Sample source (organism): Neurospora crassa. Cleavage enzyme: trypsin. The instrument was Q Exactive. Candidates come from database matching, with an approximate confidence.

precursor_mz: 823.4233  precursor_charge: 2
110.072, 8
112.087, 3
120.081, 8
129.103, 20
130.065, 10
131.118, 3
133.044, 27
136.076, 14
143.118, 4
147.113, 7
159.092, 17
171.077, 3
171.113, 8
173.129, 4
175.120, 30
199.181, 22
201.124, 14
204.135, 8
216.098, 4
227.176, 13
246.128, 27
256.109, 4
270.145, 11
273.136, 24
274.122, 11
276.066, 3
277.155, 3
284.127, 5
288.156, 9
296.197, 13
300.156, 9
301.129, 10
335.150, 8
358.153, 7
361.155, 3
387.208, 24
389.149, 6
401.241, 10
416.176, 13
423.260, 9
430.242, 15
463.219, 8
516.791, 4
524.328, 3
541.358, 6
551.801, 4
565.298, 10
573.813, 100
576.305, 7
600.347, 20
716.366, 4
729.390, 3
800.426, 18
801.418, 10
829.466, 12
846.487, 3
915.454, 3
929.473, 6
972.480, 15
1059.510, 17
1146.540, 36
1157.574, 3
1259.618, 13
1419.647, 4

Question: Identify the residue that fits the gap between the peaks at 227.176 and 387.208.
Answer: With a residue mass of 160.031, cysteine (C) with carbamidomethylation matches the gap of 160.032.

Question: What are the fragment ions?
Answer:
y1+	175.120
y4+	430.242
y6+	600.347
y7+	729.390
y8+	800.426
y9+	915.454
y10+	972.480
y11+	1059.510
y12+	1146.540
y13+	1259.618
y14+	1419.647
b2+	227.176
b3+	387.208
a2+	199.181
int LSS-H2O	270.145
int LSS	288.156
int EGL	300.156
int C[+57.0215]LS	361.155
Imm-R-NH3	112.087
Imm-C(cam)	133.044

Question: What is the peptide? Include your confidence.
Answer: ILC[+57.0215]LSSGDAEGLGPTR
How sure: very likely, 90%
Also possible: none

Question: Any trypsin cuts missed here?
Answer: Zero missed sites.

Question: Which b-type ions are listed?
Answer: b2 and b3.